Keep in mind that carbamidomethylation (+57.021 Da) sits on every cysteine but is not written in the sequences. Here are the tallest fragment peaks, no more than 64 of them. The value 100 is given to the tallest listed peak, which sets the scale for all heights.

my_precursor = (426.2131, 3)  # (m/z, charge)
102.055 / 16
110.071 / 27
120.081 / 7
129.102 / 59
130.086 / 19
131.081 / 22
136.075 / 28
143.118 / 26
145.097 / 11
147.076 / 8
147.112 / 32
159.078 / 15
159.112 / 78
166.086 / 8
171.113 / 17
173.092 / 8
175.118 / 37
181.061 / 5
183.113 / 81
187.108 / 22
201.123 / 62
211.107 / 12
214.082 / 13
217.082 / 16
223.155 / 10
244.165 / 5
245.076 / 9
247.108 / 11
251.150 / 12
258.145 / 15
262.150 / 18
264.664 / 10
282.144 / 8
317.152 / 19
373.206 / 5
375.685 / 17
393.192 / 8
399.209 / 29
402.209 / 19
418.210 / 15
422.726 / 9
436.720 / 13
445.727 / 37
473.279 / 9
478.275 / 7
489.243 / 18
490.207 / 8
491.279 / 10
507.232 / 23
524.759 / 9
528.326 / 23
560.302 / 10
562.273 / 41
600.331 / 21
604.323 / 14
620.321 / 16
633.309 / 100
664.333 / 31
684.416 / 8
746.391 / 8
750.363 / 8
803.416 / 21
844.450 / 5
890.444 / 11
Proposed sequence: EVASSGIAYHSR (confidence 0.99)
Error: -2.6 ppm | Cleavages seen: 10 of 11 | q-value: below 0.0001
Peak labels: {"175.118": "y_1", "262.150": "y_2", "399.209": "y_3", "562.273": "y_4", "633.309": "y_5", "746.391": "y_6", "803.416": "y_7", "402.209": "y_7++", "890.444": "y_8", "445.727": "y_8++", "489.243": "y_9++", "524.759": "y_10++", "436.720": "y_8-H2O++", "211.107": "b_2-H2O", "282.144": "b_3-H2O", "102.055": "a_1", "201.123": "a_2", "258.145": "internal VAS", "110.071": "imm H", "136.075": "imm Y"}

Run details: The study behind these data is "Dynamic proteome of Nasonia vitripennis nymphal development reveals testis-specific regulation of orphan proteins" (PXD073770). Taxonomy: Nasonia vitripennis. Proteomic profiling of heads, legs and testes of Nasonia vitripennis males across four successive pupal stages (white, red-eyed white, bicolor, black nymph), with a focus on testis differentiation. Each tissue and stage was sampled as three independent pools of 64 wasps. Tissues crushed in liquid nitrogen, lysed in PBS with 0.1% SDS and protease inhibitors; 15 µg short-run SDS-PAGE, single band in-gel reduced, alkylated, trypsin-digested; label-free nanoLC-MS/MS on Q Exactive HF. Digest: trypsin. These spectra were measured on Q Exactive HF.